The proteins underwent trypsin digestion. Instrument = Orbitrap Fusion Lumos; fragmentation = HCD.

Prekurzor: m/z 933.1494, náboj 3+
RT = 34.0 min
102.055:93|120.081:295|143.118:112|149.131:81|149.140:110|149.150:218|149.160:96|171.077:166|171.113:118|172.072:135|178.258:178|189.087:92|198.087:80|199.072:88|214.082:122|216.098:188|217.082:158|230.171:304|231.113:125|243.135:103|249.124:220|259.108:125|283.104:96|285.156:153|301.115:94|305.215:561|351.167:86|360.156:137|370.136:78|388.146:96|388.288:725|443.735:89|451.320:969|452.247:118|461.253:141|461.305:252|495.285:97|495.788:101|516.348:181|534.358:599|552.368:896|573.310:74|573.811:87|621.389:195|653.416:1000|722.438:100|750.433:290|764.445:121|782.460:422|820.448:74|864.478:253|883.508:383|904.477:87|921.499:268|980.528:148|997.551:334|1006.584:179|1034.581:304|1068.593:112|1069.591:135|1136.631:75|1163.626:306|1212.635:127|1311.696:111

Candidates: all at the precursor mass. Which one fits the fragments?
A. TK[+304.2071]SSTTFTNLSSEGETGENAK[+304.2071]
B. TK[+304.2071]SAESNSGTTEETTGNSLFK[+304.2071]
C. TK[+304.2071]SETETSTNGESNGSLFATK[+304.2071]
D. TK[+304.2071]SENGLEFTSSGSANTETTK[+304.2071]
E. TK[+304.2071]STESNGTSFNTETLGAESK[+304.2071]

Chosen: D (TK[+304.2071]SENGLEFTSSGSANTETTK[+304.2071]). Matched b and y ions by option: 3 for A, 3 for B, 6 for C, 16 for D and 4 for E.

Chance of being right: 99%
Ions assigned: 102.055: immonium E | 120.081: immonium F | 143.118: internal-GL-CO | 171.077: internal-TS-H2O | 171.113: internal-GL | 172.072: internal-NG | 189.087: internal-TS | 198.087: internal-NT-H2O | 199.072: internal-SE-H2O | 216.098: internal-NT | 217.082: internal-SE | 231.113: internal-FT-H2O | 243.135: internal-LE | 249.124: internal-FT | 283.104: internal-ENG-H2O | 285.156: internal-NGL | 301.115: internal-ENG | 305.215: tag ion | 388.146: internal-SENG | 451.320: y1 | 452.247: b6-H2O^2 | 461.253: b6^2 | 516.348: b2-H2O | 534.358: b2 | 552.368: y2 | 573.310: b8-H2O^2 | 573.811: b8-H2O^2 13C | 621.389: b3 | 653.416: y3 | 722.438: a4 | 750.433: b4 | 764.445: y4-H2O | 782.460: y4 | 864.478: b5 | 883.508: y5 | 904.477: b6-NH3 | 921.499: b6 | 980.528: y6-NH3 | 997.551: y6 | 1006.584: a7 | 1034.581: b7 | 1068.593: y7 | 1069.591: y7 13C | 1163.626: b8 | 1212.635: y9